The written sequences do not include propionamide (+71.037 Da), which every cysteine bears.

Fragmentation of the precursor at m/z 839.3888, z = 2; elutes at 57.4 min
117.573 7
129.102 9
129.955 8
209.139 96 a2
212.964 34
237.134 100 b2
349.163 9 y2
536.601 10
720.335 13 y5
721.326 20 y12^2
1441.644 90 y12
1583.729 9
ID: HVPGASFFDIEECR
Match confidence: 60%
Next best: other (confidence 40%)

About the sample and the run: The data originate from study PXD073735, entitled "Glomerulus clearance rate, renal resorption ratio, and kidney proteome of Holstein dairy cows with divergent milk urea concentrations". Sample species: Bos taurus. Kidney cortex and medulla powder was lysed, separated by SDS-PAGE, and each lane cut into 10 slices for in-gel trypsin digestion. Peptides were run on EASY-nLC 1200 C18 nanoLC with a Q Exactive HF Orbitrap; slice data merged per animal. Experimental condition: strain: German Holstein; material: kidney cortex and medulla; medium: total mixed ration, 15% crude protein. The sample was digested using trypsin. Instrument = Q Exactive HF.